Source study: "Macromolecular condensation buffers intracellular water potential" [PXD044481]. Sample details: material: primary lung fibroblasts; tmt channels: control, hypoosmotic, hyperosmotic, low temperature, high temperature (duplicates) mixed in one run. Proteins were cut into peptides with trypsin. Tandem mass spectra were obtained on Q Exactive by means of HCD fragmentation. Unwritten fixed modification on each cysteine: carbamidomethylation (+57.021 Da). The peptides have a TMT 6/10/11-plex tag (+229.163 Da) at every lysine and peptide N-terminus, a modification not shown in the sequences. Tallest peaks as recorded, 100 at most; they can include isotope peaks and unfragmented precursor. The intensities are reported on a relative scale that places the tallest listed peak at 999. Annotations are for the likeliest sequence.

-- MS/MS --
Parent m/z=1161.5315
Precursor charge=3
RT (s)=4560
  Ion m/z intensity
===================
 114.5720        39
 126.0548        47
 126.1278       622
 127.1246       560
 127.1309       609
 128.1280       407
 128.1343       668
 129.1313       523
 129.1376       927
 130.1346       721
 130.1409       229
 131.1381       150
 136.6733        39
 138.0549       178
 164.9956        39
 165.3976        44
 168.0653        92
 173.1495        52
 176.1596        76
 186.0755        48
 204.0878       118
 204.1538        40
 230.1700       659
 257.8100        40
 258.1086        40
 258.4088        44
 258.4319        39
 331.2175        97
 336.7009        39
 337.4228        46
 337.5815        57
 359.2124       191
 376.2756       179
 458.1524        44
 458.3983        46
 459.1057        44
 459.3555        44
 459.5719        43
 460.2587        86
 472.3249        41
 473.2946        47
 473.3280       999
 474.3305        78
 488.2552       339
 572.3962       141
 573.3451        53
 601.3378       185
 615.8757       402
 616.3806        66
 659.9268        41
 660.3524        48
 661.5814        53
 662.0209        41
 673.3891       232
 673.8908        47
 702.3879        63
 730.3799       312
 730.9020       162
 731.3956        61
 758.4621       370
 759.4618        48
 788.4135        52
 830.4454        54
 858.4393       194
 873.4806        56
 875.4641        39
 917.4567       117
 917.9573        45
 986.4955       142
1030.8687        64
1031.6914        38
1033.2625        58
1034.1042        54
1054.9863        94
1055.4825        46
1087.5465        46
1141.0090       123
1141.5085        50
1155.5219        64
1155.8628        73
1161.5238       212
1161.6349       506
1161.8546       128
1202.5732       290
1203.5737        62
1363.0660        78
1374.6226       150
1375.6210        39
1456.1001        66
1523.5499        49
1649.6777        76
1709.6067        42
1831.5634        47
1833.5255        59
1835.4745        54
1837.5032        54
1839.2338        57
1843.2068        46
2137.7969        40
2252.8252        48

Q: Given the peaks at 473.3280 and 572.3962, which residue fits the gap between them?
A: A difference of 99.0682 is observed; it matches valine (V), residue mass 99.0684.

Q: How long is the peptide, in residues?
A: The peptide has 24 residues.

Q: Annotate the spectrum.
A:
376.2756	y1
473.3280	y2
572.3962	y3
758.4621	y5
873.4806	y6
615.8757	y7^2
673.3891	y8^2
730.9020	y9^2
788.4135	y10^2
917.4567	y12^2
1054.9863	y14^2
1141.0090	y16^2
359.2124	b1
488.2552	b2
601.3378	b3
730.3799	b4
858.4393	b5
986.4955	b6
1087.5465	b7
1202.5732	b8
1374.6226	b10
1649.6777	b12
2252.8252	b17
1363.0660	b19^2
1456.1001	b21^2
331.2175	a1
460.2587	a2
573.3451	a3
702.3879	a4
830.4454	a5
1155.5219	precursor-H2O^3
1161.5238	precursor^3
258.1086	int EQ
473.2946	int DK
230.1700	intact tag
126.1278	tag reporter
127.1246	tag reporter
127.1309	tag reporter
128.1280	tag reporter
128.1343	tag reporter
129.1313	tag reporter
129.1376	tag reporter
130.1346	tag reporter
130.1409	tag reporter
131.1381	tag reporter
474.3305	y2+i
616.3806	y7^2+i
673.8908	y8^2+i
759.4618	y5+i
917.9573	y12^2+i
1055.4825	y14^2+i
1141.5085	y16^2+i
1155.8628	precursor-H2O^3+i
1161.8546	precursor^3+i
1203.5737	b8+i
1375.6210	b10+i

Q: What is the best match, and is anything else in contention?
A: EELEQQTDGDCDEEDDDKDGEVPK (confidence 0.99)